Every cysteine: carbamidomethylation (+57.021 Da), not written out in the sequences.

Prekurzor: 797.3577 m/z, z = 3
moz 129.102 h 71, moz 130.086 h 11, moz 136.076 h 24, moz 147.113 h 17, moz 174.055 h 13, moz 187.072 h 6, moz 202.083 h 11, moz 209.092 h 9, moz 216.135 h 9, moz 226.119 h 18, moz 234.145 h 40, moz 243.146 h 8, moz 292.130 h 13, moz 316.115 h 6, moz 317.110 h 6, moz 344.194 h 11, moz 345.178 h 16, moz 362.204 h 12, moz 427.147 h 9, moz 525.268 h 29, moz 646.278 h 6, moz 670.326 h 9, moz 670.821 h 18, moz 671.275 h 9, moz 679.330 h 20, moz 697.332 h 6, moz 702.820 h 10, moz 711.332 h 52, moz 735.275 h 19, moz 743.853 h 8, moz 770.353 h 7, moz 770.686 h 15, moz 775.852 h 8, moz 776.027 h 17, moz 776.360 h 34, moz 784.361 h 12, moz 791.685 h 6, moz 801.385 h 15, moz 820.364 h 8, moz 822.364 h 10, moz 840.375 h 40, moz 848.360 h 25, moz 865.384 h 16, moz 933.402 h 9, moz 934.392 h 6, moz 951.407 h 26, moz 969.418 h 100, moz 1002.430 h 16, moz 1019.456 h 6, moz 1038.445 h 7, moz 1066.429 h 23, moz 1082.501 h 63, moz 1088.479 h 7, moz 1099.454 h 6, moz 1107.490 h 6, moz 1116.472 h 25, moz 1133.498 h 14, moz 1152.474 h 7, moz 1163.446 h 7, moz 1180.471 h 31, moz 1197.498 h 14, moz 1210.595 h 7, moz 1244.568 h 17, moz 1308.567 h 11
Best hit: not identified

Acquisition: Material from Borreliella burgdorferi was analysed. Conditions of this sample: run type: fraction series; strain: B31-5A4; extract: total proteome, high pH reversed-phase fractionation; fraction: fraction 14.